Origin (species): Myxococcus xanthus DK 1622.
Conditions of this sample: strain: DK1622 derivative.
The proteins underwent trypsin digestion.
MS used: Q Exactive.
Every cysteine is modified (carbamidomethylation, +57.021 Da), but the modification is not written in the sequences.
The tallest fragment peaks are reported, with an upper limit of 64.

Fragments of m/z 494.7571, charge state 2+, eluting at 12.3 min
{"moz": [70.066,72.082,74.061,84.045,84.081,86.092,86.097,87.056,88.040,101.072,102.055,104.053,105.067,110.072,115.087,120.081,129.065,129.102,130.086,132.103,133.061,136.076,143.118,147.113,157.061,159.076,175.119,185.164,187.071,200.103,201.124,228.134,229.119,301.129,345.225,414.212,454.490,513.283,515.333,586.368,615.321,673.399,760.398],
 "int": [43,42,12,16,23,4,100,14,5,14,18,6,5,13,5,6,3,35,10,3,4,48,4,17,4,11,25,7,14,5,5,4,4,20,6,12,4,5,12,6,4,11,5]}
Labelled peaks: y_1 175.119; y_3 345.225; y_5 515.333; y_6 586.368; y_7 673.399; b_2 187.071; a_2 159.076; immonium V 72.082; immonium E-H2O 84.045; immonium L/I 86.097; immonium D 88.040; immonium E 102.055
Putative peptide: ADESAGIVAR (confidence 0.99)
PTMs: none
Chemical formula: C40H69N13O16
Monoisotopic mass: 987.4985 Da
Error: +1.1 ppm
Protein match: histidine kinase (MXAN_3606, Q1D6C9)
Precursor neutral mass: 987.500 Da